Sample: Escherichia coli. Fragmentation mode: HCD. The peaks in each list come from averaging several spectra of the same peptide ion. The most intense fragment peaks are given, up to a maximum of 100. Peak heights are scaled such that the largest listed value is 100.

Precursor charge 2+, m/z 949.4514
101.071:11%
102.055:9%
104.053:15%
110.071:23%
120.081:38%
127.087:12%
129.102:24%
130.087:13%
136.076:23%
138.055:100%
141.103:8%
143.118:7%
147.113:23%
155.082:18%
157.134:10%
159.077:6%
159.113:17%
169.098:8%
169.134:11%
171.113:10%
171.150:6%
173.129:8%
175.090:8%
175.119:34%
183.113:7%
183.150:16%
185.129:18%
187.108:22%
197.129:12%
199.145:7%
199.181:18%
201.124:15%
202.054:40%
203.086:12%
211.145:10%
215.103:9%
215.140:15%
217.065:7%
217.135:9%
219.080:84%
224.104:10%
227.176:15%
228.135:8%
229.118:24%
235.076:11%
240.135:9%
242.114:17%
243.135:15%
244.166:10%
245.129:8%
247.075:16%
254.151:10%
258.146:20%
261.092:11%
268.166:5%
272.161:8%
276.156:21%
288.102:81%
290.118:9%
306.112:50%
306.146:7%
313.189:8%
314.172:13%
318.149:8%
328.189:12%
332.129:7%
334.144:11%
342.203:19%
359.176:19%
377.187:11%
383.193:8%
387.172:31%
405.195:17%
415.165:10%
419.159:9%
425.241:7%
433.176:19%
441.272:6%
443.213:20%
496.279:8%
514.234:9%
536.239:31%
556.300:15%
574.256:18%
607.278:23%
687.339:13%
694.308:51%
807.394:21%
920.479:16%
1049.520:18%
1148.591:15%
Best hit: AM[+15.9949]SVMDVVELISAMEEK, secure, 99%
Molecular formula: C79H136N18O29S3
Theoretical neutral mass: 1896.8883 Da
Explained intensity: 44%
From protein: Large ribosomal subunit protein bL12 (rplL, P0A7K2)
Taxon: Escherichia coli
Marked peaks: 102.055 imm. E, 104.053 imm. M, 129.102 y(1)-H2O, 130.087 y(1)-NH3, 147.113 y(1), 155.082 b(2)-CH4SO, 219.080 b(2), 242.114 b(3)-CH4SO, 254.151 int(ISA-H2O), 258.146 y(2)-H2O, 272.161 int(ISA), 276.156 y(2), 288.102 b(3)-H2O, 290.118 int(SAM), 306.112 b(3), 314.172 int(DVV), 318.149 int(SVM), 328.189 int(VVE), 332.129 int(AME), 334.144 int(M[+15.9949]SV), 342.203 int(VEL), 387.172 b(4)-H2O, 419.159 int(SAME), 433.176 int(SVMD), 441.272 int(VVEL), 443.213 int(DVVE), 607.278 y(5), 694.308 y(6), 807.394 y(7), 920.479 y(8), 1049.520 y(9), 1148.591 y(10)